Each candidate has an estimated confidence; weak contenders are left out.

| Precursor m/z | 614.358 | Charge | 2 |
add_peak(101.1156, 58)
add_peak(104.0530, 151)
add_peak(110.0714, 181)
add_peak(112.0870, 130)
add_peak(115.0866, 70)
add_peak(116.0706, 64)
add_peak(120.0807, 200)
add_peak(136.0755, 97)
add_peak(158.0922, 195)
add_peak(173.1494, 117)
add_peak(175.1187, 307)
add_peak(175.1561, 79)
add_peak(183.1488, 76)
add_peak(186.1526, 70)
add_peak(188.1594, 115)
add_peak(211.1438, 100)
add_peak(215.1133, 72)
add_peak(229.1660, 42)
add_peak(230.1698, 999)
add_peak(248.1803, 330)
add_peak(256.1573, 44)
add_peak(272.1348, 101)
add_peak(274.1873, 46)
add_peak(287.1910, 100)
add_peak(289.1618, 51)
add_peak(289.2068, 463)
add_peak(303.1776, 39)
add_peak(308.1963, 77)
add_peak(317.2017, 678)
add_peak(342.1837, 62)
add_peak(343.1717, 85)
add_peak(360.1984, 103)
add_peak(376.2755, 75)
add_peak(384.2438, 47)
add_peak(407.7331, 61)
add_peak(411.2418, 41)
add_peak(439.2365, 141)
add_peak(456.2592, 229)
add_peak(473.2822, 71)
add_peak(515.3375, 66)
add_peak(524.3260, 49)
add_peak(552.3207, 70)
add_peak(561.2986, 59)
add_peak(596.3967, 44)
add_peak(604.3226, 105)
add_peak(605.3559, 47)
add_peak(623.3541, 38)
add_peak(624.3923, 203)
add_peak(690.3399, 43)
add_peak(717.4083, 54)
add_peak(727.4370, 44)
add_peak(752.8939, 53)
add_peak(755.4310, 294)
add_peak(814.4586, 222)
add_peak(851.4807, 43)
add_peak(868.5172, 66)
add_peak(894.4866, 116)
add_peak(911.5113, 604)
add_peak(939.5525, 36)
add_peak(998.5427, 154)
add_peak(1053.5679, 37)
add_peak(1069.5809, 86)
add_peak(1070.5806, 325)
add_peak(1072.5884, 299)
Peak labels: 175.1187 (y1+ +R), 289.1618 (y3+ +GG), 360.1984 (y4+ +A), 473.2822 (y5+ +I), 604.3226 (y6+ +M), 717.4083 (y7+ +L), 814.4586 (y8+ +P), 407.7331 (y8++), 911.5113 (y9+ +P), 456.2592 (y9++), 317.2017 (b1+ +(tmt)-S), 624.3923 (b4+ +PPL), 755.4310 (b5+ +M), 868.5172 (b6+ +I), 939.5525 (b7+ +A), 158.0922 (y1-NH3+), 215.1133 (y2-NH3+), 272.1348 (y3-NH3+), 343.1717 (y4-NH3+), 894.4866 (y9-NH3+), 289.2068 (a1+), 596.3967 (a4+), 727.4370 (a5+), 605.3559 (parent-H2O++), 183.1488 (PL-CO internal), 211.1438 (PL internal), 308.1963 (PPL internal), 342.1837 (PLM internal), 439.2365 (PPLM internal), 552.3207 (PPLMI internal), 623.3541 (PPLMIA internal), 104.0530 (immonium M), 112.0870 (immonium R-NH3), 230.1698 (whole tag)
Candidate sequences:
1) (tmt)-SPPLMIAGGR (99%)
Mods: a TMT 6/10/11-plex tag on the N-terminus
Chemical formula: C51[13C]4H95N14[15N]O14S
Calculated monoisotopic mass: 1226.7008 Da
Bond coverage: 8 of 9
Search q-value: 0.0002
Protein match: Flotillin (FLOT1, A0A669BC06)
Species: Oreochromis niloticus

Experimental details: Organism(s): Oreochromis niloticus niloticus. The sample: fraction: 10. The protease here was trypsin. Fragment spectra were generated by HCD and measured on Q Exactive.